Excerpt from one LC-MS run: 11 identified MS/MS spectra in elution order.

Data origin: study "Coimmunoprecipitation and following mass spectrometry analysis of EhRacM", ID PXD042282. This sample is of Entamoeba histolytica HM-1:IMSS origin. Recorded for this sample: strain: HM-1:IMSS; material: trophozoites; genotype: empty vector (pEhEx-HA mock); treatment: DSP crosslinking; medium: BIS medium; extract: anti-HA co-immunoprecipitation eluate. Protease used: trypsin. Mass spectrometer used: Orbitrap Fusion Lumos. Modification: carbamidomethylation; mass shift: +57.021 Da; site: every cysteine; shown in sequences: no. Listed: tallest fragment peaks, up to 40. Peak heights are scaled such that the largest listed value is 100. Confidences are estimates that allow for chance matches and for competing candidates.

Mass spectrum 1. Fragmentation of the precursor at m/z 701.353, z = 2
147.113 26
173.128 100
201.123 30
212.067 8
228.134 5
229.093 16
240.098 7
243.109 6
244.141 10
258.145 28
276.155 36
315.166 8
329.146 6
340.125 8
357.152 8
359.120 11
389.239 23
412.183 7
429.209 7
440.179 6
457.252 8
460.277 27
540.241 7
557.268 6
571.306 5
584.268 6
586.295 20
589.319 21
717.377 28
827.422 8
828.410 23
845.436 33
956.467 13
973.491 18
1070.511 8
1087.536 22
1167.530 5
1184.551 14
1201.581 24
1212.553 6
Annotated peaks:
mz,ion
173.128,a2
276.155,y2
845.436,y7
201.123,b2
258.145,y2-H2O
717.377,y6
460.277,y4
147.113,y1
1201.581,y10
389.239,y3
828.410,y7-NH3
1087.536,y9
589.319,y5
973.491,y8
229.093,int NN
1184.551,y10-NH3
956.467,y8-NH3
827.422,y7-H2O
357.152,int NNQ
315.166,b3
1070.511,y9-NH3
429.209,b4
412.183,b4-NH3
540.241,b5-NH3
557.268,b5
329.146,int QEA
243.109,int NQ
571.306,y5-H2O
228.134,int LN
Suggested sequence: SLNNQQQEAIEK
Assignment confidence: firm, 99%
Chemical formula: C57H96N18O23
Residues whose order the peaks leave open: S1-L2

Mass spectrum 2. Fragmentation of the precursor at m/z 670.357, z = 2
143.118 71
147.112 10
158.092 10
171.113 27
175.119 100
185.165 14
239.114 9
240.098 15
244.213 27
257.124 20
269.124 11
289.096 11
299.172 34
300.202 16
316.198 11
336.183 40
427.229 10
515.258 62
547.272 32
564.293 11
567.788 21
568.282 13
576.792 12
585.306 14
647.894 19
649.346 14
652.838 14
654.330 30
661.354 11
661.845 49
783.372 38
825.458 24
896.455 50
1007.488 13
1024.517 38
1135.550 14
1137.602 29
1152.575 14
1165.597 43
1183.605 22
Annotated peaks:
mz,ion
175.119,y1
143.118,a2
515.258,y4
896.455,y7-NH3
661.845,precursor-NH3++
1165.597,b10
336.183,y5++
783.372,y6-NH3
1024.517,y8-NH3
299.172,b3
654.330,y5-NH3
1137.602,a10
171.113,b2
825.458,b7
257.124,int QQ
585.306,y9++
1152.575,y9-NH3
576.792,y9-NH3++
661.354,precursor-H2O++
427.229,b4
158.092,y1-NH3
Suggested sequence: GIQQLERPNER
Assignment confidence: firm, 99%
Chemical formula: C55H94N20O19
Residues whose order the peaks leave open: G1-I2, L5-E6, P8-E10

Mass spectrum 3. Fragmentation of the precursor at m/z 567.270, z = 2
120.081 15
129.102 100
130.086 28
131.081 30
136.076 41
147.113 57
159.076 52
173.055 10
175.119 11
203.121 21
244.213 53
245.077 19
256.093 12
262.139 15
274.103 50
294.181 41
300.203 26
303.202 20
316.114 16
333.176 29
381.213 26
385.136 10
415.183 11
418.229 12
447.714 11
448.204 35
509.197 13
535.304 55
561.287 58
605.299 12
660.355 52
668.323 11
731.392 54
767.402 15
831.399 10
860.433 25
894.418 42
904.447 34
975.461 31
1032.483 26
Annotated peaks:
mz,ion
129.102,y1-H2O
561.287,y5
147.113,y1
731.392,y7
660.355,y6
159.076,b2
274.103,b3
448.204,y4
975.461,y9
131.081,a2
333.176,y3
130.086,y1-NH3
1032.483,y10
860.433,y8
245.077,int DE
316.114,int DEA
262.139,y2
256.093,b3-H2O
668.323,b7-H2O
415.183,int DEAV
385.136,b4-H2O
173.055,int GD
Suggested sequence: TGDEAVLDADK
Assignment confidence: firm, 99%
Chemical formula: C46H76N12O21
Residues whose order the peaks leave open: none

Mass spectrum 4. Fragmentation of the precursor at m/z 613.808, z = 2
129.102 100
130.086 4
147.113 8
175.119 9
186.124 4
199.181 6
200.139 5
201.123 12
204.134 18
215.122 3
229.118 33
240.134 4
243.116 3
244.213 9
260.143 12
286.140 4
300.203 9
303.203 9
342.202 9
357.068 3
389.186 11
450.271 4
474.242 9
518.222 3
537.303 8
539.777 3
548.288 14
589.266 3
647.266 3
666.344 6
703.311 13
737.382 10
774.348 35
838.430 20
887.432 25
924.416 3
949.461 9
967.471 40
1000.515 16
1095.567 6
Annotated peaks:
mz,ion
129.102,y1-H2O
967.471,y9
838.430,y8
204.134,y2
548.288,y10++
260.143,b2
389.186,b3
737.382,y7
303.203,y3
949.461,y9-H2O
537.303,y5
147.113,y1
666.344,y6
1095.567,y10
130.086,y1-NH3
450.271,y4
186.124,y2-H2O
924.416,b8
243.116,b2-NH3
539.777,y10-NH3++
Suggested sequence: MKETAESFVGK
Assignment confidence: firm, 99%
Chemical formula: C53H87N13O18S
Residues whose order the peaks leave open: none

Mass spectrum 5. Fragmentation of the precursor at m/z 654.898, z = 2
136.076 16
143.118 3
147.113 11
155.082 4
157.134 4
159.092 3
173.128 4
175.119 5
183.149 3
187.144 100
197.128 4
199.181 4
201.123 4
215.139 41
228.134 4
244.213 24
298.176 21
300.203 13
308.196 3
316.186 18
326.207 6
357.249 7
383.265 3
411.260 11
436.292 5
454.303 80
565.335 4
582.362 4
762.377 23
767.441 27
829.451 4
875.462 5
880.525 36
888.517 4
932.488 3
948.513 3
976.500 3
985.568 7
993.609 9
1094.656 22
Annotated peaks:
mz,ion
187.144,a2
454.303,y4
215.139,b2
880.525,y8
767.441,y7
1094.656,y10
298.176,b3-H2O
316.186,b3
147.113,y1
411.260,b4-H2O
993.609,y9
357.249,y3
436.292,y4-H2O
565.335,y5-NH3
197.128,b2-H2O
582.362,y5
228.134,int LN
308.196,int PPL
Suggested sequence: TITILNAQPPLK
Assignment confidence: firm, 99%
Chemical formula: C60H105N15O17
Residues whose order the peaks leave open: T1-I2, N6-A7, P10-L11

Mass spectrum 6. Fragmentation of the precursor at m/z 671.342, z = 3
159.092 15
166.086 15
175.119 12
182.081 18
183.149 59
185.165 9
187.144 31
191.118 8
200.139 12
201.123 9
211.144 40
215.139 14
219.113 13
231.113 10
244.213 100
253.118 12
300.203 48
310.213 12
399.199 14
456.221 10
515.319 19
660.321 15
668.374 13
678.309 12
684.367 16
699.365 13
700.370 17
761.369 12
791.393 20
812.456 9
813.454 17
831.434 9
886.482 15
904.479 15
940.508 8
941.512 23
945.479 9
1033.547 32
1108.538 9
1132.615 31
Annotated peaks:
mz,ion
211.144,b2-NH3
791.393,b7
684.367,y6
904.479,b8
399.199,y3
678.309,b6
1108.538,y9
945.479,y8
831.434,y7
Suggested sequence: KVGDDYILYNFSVVHDK
Assignment confidence: good, 90%
Chemical formula: C93H138N22O28
Residues whose order the peaks leave open: K1-Y6, S12-V14, H15-K17

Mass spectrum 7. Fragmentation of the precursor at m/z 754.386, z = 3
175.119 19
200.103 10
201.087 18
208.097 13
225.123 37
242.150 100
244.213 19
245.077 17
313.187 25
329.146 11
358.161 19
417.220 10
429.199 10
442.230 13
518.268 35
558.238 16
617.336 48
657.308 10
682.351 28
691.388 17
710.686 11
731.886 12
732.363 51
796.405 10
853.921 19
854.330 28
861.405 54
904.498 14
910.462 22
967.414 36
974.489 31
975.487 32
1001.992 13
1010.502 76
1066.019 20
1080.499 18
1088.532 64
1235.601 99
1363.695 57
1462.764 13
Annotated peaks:
mz,ion
242.150,b2
1235.601,y10
1010.502,y17++
1088.532,y9
1363.695,y11
861.405,y7
732.363,y6
617.336,y5
225.123,b2-NH3
518.268,y4
975.487,y8 isotope
974.489,y8
682.351,y11++
313.187,b3
910.462,y15++
1066.019,y18-NH3++
358.161,int ELD
853.921,y14++
175.119,y1
201.087,int AE
245.077,int DE
1462.764,y12
1001.992,y17-NH3++
442.230,b4
731.886,y12++
329.146,int QAE
417.220,y3
429.199,int AELD
796.405,y13++
200.103,int QA
Suggested sequence: IQAELDEVKFNLEDVTNQR
Assignment confidence: firm, 99%
Chemical formula: C97H157N27O35
Residues whose order the peaks leave open: I1-Q2, N17-Q18

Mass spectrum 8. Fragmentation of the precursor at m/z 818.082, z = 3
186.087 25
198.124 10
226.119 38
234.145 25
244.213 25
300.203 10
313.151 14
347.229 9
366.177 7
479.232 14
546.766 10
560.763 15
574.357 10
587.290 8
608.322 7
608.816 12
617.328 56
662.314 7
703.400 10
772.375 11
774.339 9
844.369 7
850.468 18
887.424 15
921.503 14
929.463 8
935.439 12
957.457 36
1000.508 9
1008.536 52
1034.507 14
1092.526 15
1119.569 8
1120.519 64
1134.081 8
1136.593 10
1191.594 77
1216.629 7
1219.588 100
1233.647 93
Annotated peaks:
mz,ion
1219.588,b11
1233.647,y11
1191.594,a11
1120.519,b10
617.328,y11++
1008.536,y9
226.119,int PQ
957.457,b9
234.145,y2
186.087,b2
850.468,y7
560.763,b10++
1092.526,a10
921.503,y8
479.232,b9++
313.151,int PQS
608.816,y11-NH3++
703.400,y6
198.124,int PQ-CO
574.357,y5
1136.593,y10
347.229,y3
587.290,b6
1134.081,y20++
929.463,a9
1119.569,y10-NH3
844.369,b8
1216.629,y11-NH3
608.322,y11-H2O++
Suggested sequence: NASGTRPCLYVPQSAFENLISK
Assignment confidence: firm, 99%
Chemical formula: C107H170N30O34S
Residues whose order the peaks leave open: N1-A2, S3-R6, P7-C8, N18-L19, S21-K22

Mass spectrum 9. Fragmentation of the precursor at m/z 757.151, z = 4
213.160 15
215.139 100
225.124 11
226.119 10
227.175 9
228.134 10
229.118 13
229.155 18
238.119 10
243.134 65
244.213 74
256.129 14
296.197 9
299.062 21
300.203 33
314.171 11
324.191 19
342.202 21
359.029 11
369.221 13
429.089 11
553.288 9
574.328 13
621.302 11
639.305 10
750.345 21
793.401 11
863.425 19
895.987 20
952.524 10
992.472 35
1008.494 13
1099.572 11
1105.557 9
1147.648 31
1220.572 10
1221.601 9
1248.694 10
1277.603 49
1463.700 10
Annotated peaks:
mz,ion
215.139,a2
243.134,b2
1277.603,y11
992.472,y8
750.345,y6
342.202,b3
324.191,b3-H2O
863.425,y7
213.160,int IV
1008.494,y18++
229.118,int ID
314.171,int IAE
621.302,y5
225.124,b2-H2O
639.305,y11++
1220.572,y10
228.134,int LN
1463.700,y13
1105.557,y9
Suggested sequence: EIVIAELNKPLNIDSVGDIEIECEGKK
Assignment confidence: good, 90%
Chemical formula: C131H221N33O46S
Residues whose order the peaks leave open: E1-I2, I4-K9, P10-D14, S15-V16, C23-K27

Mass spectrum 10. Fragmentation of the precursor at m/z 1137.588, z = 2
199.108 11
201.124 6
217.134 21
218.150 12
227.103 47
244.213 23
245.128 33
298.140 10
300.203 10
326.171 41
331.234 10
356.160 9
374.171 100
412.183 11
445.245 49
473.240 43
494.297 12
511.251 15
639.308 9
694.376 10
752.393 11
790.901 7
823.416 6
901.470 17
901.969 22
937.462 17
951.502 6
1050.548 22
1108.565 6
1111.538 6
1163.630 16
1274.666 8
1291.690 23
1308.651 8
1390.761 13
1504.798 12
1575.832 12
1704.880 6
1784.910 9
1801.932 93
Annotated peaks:
mz,ion
374.171,b3
1801.932,y16
445.245,a4
227.103,int PE
473.240,b4
326.171,int PEV
245.128,b2
1291.690,y11
1050.548,y9
901.969,y16++ isotope
217.134,a2
937.462,y8
901.470,y16++
1163.630,y10
511.251,int PEANV
1390.761,y12
1504.798,y13
218.150,y2
494.297,y4
1575.832,y14
199.108,int PE-CO
412.183,int PEAN
331.234,y3
298.140,int PEA
694.376,y6
639.308,int PEANVQ
1784.910,y16-NH3
356.160,b3-H2O
1274.666,y11-NH3
201.124,y2-NH3
1111.538,b10
1704.880,y15
823.416,y7
Suggested sequence: FPEVPEANVQILNEAEYLAK
Assignment confidence: firm, 99%
Chemical formula: C104H160N24O33
Residues whose order the peaks leave open: F1-P2, A15-E16, A19-K20

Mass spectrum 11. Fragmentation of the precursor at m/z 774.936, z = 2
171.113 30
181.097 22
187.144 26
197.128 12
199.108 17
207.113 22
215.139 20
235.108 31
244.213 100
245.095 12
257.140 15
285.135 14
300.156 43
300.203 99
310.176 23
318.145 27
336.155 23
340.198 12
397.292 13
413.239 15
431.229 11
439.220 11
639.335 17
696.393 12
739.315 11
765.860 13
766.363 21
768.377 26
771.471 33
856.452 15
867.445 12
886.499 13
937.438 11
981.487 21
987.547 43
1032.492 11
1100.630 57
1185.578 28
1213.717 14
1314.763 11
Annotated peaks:
mz,ion
1100.630,y9
987.547,y8
771.471,y6
235.108,b2
318.145,b3-H2O
336.155,b3
207.113,a2
1213.717,y10
886.499,y7
1314.763,y11
431.229,b4-H2O
Suggested sequence: YATILTDLRQEIL
Assignment confidence: firm, 99%
Chemical formula: C70H117N17O22
Residues whose order the peaks leave open: Y1-A2, L8-L13
Probable co-eluting peptide: LGEIVTTIPTIGFNVETVEYK, charge 3, m/z 775.09; its peaks: b2 171.113, b3 300.156, y2 310.176, b4 413.239, y3 439.220, y5 639.335, y6 768.377, y7 867.445, y8 981.487, y10 1185.578